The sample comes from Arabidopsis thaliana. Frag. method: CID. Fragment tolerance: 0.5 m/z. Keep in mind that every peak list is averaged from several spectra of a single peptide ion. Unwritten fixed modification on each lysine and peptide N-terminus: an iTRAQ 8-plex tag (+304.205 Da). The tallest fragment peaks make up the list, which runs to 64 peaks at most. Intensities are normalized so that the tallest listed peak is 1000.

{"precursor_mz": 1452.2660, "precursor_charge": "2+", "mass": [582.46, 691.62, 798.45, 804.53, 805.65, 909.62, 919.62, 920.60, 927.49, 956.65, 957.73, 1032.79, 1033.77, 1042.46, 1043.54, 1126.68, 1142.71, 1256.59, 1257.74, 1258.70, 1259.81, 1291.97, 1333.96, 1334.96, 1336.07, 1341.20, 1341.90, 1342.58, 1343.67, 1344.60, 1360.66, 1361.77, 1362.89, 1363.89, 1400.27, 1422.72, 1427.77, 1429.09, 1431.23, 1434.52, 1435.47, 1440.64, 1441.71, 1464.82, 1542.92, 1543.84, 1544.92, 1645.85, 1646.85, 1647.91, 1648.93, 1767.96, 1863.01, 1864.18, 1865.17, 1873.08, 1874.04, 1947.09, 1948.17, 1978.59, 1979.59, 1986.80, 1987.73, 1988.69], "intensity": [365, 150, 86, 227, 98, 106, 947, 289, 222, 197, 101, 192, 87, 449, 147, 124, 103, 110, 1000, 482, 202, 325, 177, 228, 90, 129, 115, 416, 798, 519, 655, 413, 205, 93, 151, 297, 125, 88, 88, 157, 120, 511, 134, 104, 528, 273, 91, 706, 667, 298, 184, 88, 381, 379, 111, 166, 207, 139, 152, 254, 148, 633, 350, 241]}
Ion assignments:
1257.74,b5
1646.85,y16
1542.92,b8
1258.70,b5 M+1
1361.77,y13
1647.91,y16 M+1
1543.84,b8 M+1
1362.89,y13 M+1
1948.17,b12 M+1
1947.09,b12
1427.77,b7
1142.71,b4
Proposed sequence: FKEEDGIDYAAVTVQ(deam)LPGGER
How sure: 90%
Formula: C115[13C]14H203N31[15N]2O42
Bond coverage: 5 of 20
Stretches of unproven order: F1-E4, G6-I7, Y9-V12, T13-R21